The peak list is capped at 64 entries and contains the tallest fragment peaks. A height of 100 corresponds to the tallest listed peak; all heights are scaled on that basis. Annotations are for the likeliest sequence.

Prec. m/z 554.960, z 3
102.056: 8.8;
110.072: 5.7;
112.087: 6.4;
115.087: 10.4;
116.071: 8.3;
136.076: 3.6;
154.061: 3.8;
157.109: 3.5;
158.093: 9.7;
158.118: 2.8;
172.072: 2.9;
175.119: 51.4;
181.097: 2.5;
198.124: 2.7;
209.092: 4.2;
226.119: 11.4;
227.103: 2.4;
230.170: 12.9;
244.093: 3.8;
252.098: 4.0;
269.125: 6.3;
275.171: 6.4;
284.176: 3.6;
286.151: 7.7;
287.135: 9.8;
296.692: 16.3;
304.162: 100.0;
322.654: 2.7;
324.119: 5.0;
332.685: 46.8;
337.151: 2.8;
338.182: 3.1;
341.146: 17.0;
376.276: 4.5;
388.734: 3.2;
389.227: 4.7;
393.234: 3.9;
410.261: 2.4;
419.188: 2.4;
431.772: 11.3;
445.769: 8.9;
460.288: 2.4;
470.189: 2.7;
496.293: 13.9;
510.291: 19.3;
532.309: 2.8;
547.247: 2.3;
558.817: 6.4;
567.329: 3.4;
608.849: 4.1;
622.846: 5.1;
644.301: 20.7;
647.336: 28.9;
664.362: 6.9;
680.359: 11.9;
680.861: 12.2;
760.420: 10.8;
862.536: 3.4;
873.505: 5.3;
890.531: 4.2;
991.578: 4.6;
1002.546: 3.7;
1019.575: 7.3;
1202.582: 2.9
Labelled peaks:
175.119	y1 +R
304.162	y2 +E
419.188	y3 +D
547.247	y4 +Q
644.301	y5 +P
322.654	y5(2+)
393.234	b1 +(+229.16)-Y
275.171	b2(2+) +R
664.362	b3 +D
332.685	b3(2+)
389.227	b4(2+) +I
890.531	b5 +L
445.769	b5(2+)
1019.575	b6 +E
510.291	b6(2+)
558.817	b7(2+) +P
622.846	b8(2+) +Q
680.359	b9(2+) +D
157.109	y1-H2O
158.093	y1-NH3
286.151	y2-H2O
287.135	y2-NH3
532.309	b2-NH3
647.336	b3-NH3
760.420	b4-NH3
873.505	b5-NH3
1002.546	b6-NH3
862.536	a5
991.578	a6
198.124	internal PQ-CO
209.092	internal EP-H2O
226.119	internal PQ
227.103	internal EP
244.093	internal QD
341.146	internal PQD
470.189	internal EPQD
102.056	immonium E
112.087	immonium R-NH3
136.076	immonium Y
230.170	cleaved tag
680.861	b9(2+) M+1
Match: (+229.16)-YRDILEPQDER - 0.99
Mods: a TMT 6/10/11-plex tag on the N-terminus
Calculated mass: 1661.8576 Da
Matched intensity: 80%
Bond coverage: 10 of 10
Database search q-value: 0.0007

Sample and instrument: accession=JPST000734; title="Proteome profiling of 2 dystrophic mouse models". Sample organism: Mus musculus. Sample details: strain: C57BL/6 background; material: tibialis anterior muscle; health: mixed: healthy and Duchenne muscular dystrophy models; multiplexed genotypes: wild type, mdx, mdx52 (3 mice each); fraction: IEF fraction 40. Digestion was done with trypsin. Fragmentation was carried out by HCD, with Q Exactive as the instrument.